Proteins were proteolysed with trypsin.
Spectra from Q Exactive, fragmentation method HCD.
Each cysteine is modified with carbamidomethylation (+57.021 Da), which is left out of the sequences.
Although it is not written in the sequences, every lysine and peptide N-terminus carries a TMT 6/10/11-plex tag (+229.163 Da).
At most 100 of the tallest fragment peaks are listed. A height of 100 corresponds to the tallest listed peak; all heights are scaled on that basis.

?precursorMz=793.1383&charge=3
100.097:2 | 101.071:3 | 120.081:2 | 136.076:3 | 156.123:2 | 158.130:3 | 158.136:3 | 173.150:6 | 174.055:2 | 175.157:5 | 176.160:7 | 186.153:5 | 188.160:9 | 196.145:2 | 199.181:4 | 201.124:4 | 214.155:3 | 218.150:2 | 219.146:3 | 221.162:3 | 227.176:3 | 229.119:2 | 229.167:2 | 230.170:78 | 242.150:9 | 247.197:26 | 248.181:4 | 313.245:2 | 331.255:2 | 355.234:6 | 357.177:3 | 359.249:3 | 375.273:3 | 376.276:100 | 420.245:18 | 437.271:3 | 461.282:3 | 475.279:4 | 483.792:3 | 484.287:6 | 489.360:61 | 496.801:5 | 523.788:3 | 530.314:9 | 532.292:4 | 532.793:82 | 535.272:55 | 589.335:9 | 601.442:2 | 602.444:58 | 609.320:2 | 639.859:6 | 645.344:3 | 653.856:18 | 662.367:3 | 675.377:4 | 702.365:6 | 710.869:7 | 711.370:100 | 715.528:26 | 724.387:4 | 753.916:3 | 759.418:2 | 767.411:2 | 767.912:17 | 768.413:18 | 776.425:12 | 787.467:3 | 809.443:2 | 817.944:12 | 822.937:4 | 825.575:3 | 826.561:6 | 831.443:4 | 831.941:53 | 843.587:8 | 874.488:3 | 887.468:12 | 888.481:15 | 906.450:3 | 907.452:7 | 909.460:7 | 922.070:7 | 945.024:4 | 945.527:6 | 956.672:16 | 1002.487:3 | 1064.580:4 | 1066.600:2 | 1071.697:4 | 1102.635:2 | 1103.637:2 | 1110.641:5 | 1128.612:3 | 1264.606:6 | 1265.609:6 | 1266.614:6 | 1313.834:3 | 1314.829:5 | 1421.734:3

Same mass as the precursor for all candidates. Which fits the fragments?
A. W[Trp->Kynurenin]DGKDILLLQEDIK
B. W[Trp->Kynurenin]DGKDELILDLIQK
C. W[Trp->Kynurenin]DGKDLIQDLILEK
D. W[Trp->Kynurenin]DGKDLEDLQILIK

Answer: D

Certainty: 0.90
Peak identities:
376.28	y1
489.36	y2
602.44	y3
715.53	y4
843.59	y5
956.67	y6
1071.70	y7
1313.83	y9
922.07	y12(2+)
420.25	b1
535.27	b2
475.28	b4(2+)
1064.58	b5
532.79	b5(2+)
589.34	b6(2+)
653.86	b7(2+)
1421.73	b8
711.37	b8(2+)
767.91	b9(2+)
831.94	b10(2+)
888.48	b11(2+)
945.02	b12(2+)
359.25	y1-NH3
826.56	y5-NH3
523.79	b5-H2O(2+)
645.34	b7-NH3(2+)
702.37	b8-H2O(2+)
822.94	b10-H2O(2+)
787.47	parent-NH3(3+)
199.18	internal-IL-CO
201.12	internal-DL-CO
214.16	internal-LQ-CO
227.18	internal-IL
229.12	internal-DL
242.15	internal-LQ
355.23	internal-LQI
357.18	internal-DLQ
530.31	internal-DGK
101.07	imm. Q
230.17	tag ion
768.41	b9(2+) M+1
945.53	b12(2+) M+1
1314.83	y9 M+1